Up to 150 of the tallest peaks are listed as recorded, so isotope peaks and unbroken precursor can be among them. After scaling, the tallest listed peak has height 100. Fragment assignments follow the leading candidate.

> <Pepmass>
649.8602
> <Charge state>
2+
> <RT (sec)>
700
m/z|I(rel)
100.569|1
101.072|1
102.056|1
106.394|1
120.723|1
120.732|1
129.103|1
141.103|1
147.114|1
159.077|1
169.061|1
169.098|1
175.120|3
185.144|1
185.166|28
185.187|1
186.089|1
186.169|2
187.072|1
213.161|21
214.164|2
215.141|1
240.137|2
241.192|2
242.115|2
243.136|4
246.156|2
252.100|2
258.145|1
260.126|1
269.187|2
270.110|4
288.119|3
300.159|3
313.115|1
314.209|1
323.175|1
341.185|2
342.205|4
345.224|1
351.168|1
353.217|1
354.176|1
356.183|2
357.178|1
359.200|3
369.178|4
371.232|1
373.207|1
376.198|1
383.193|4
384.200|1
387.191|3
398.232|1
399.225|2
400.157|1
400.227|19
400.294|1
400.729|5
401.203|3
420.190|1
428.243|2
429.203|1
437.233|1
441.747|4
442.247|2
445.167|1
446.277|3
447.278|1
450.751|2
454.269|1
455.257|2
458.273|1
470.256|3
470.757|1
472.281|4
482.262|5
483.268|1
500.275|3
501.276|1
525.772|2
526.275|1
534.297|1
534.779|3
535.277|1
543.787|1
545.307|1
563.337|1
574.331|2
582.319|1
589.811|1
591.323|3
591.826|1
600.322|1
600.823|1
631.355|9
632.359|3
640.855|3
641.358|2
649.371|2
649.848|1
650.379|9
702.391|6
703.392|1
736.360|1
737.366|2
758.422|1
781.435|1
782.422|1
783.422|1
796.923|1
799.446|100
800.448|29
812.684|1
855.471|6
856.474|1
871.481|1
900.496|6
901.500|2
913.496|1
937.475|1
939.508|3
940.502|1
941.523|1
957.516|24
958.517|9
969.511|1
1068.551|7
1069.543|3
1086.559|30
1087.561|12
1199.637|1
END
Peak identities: 799.446 = y8; 1086.559 = y11; 800.448 = y8 isotope; 185.166 = a2; 957.516 = y10; 213.161 = b2; 400.227 = y8++; 1087.561 = y11 isotope; 958.517 = y10 isotope; 631.355 = y6; 1068.551 = y11-H2O; 702.391 = y7; 900.496 = y9; 400.729 = y8++ isotope; 482.262 = b5-H2O; 270.110 = int(EGT-H2O); 342.205 = b3; 472.281 = a5; 441.747 = y9-H2O++; 243.136 = int(LE); 640.855 = parent-H2O++; 470.256 = y10-H2O++; 500.275 = b5; 401.203 = int(LEGT); 446.277 = y4; 288.119 = int(EGT); 939.508 = y10-H2O; 175.120 = y1; 632.359 = y6 isotope; 300.159 = int(LEG); 591.323 = y12-H2O++; 534.779 = y11-H2O++; 641.358 = parent-H2O++ isotope; 901.500 = y9 isotope; 246.156 = y2; 399.225 = b4; 450.751 = y9++; 442.247 = y9-H2O++ isotope; 214.164 = b2 isotope; 186.169 = a2 isotope; 574.331 = y5; 187.072 = int(EG); 703.392 = y7 isotope; 371.232 = a4; 215.141 = int(LE-CO); 782.422 = y8-NH3; 1199.637 = y12; 535.277 = y11-H2O++ isotope; 591.826 = y12-H2O++ isotope; 159.077 = int(GT); 470.757 = y10-H2O++ isotope; 101.072 = immonium Q; 783.422 = y8-NH3 isotope; 483.268 = b5-H2O isotope; 186.089 = int(GQ); 600.322 = y12++; 169.098 = int(PA); 141.103 = int(PA-CO); 169.061 = int(EG-H2O); 501.276 = b5 isotope; 600.823 = y12++ isotope; 314.209 = a3; 543.787 = y11++; 102.056 = immonium E; 447.278 = y4 isotope; 937.475 = b10-NH3; 354.176 = int(PAGQ); 345.224 = y3; 781.435 = y8-H2O
Possible sequences:
  VLEGTPAGQTVAR (99%)
Modified residues: none
Elemental formula: C55H95N17O19
Mass error: +5.3 ppm
Share of listed intensity explained: 82%
Cleavages seen: 12 of 12
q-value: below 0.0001
Protein: Mitochondrial-processing peptidase subunit beta (DEACI_0968, A0A8S0W9E5)
Protein positions: 215-227
Neutral mass: 1297.706 Da
Probably co-isolated: DSQNPGGVSVPSR [z=2] - 445.167 = b4; 458.273 = y4; 545.307 = y5; 758.422 = y8; 855.471 = y9; 969.511 = y10

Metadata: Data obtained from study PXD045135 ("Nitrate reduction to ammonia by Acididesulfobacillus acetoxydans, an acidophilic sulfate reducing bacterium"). The biological source of the sample is Acididesulfobacillus acetoxydans. Sample conditions: strain: DSM 29876; material: cells; medium: anoxic basal medium with glycerol and yeast extract; time: mid-exponential phase; treatment: nitrate as electron acceptor (20 mM nitrate). The peptides result from digestion with trypsin. MS instrument: Orbitrap Exploris 480 | fragmentation: HCD.